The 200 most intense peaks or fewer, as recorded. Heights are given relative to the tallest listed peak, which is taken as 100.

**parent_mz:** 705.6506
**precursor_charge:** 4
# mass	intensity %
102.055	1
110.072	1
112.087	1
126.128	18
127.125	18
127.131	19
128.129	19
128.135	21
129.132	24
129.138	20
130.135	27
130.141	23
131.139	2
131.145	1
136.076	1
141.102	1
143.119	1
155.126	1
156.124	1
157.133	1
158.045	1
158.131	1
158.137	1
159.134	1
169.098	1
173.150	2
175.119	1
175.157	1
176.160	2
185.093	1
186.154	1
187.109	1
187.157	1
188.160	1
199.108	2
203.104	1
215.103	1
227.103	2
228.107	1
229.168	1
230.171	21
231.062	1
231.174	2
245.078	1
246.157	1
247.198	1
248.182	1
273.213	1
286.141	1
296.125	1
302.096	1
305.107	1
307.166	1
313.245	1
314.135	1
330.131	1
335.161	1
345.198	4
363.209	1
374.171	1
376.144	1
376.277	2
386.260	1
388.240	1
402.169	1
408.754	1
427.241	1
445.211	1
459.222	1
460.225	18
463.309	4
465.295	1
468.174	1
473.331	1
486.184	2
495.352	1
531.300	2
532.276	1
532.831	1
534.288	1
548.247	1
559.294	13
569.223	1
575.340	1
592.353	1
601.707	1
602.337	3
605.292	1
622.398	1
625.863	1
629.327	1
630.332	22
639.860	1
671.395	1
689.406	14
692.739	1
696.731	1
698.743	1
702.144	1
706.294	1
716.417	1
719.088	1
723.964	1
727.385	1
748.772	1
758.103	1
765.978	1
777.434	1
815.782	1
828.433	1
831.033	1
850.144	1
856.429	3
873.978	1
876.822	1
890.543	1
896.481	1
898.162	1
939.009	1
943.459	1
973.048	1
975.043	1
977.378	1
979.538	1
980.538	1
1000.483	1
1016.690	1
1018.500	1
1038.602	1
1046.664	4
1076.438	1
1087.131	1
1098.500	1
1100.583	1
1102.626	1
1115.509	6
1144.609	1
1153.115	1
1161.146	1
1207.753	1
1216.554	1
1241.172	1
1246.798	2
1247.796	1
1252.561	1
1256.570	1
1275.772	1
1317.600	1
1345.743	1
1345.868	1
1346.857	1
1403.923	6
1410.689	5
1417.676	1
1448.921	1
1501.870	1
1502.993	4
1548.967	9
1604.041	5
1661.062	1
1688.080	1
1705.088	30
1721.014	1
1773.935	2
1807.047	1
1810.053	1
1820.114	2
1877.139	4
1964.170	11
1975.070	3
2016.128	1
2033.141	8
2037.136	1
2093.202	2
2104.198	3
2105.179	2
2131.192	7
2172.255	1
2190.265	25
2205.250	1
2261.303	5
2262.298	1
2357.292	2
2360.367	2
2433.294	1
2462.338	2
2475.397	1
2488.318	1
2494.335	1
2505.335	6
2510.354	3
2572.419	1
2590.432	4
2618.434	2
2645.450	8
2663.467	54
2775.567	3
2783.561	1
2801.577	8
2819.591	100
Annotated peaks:
y1+ 376.277
y2+ 463.309
y3+ 592.353
y4+ 689.406
y5+ 1046.664
y6+ 1403.923
y7+ 1502.993
y8+ 1604.041
y9+ 1705.088
y10+ 1820.114
y11+ 1877.139
y12+ 1964.170
y13+ 2093.202
y14+ 2190.265
y15+ 2261.303
y16+ 2360.367
y17+ 2475.397
b1+ 345.198
b2+ 460.225
b3+ 559.294
b4+ 630.332
b5+ 727.385
b6+ 856.429
b7+ 943.459
b8+ 1000.483
b9+ 1115.509
b10+ 1216.554
b11+ 1317.600
b13+ 1773.935
b14+ 2131.192
b16+ 2357.292
y4-H2O+ 671.395
y13-NH3++ 1038.602
y14-H2O+ 2172.255
y14-NH3++ 1087.131
a3+ 531.300
a4+ 602.337
a6+ 828.433
prec+ 2819.591
internal-AP-CO 141.102
internal-AP 169.098
internal-TT-H2O 185.093
internal-DV-CO 187.109
internal-PE-CO 199.108
internal-TT 203.104
internal-DV 215.103
internal-PE 227.103
internal-DVA 286.141
internal-PES-H2O 296.125
internal-PES 314.135
internal-PESGD 486.184
Imm-E 102.055
cleaved tag 230.171
reporter ion 126.128
reporter ion 127.125
reporter ion 127.131
reporter ion 128.129
reporter ion 128.135
reporter ion 129.132
reporter ion 129.138
reporter ion 130.135
reporter ion 130.141
reporter ion 131.139
reporter ion 131.145
internal-PE 13C 228.107
cleaved tag 13C 231.174
y15+ 13C 2262.298
What it could be:
1) [TMT6plex]-DDVAPESGDTTVK[TMT6plex]K[TMT6plex]PESK[TMT6plex] | high
Modifications: a TMT 6/10/11-plex tag on the N-terminus, a TMT 6/10/11-plex tag on K13, a TMT 6/10/11-plex tag on K14 and a TMT 6/10/11-plex tag on K18
Chemical formula: C111[13C]16H211N25[15N]4O41
Theoretical neutral mass: 2818.5735 Da
Precursor mass error: -0.1 ppm
Cleavages seen: 17 of 17
Species: Homo sapiens
Stretches of unproven order: none

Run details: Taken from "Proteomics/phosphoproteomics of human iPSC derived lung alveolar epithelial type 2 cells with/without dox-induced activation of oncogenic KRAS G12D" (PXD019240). The sample was prepared from Homo sapiens. Experimental condition: strain: iPSC line with NKX2-1 GFP and SFTPC tdTomato reporters; material: iPSC-derived alveolar epithelial type 2 cells; genotype: doxycycline-inducible KRAS G12D in AAVS1; extract: whole proteome; tmt mix: doxycycline vs vehicle. Proteolysis: trypsin. Instrument used: Q Exactive HF-X. Peaks come from MaxQuant's processed lists, in which most multiply charged fragments are given as 1+.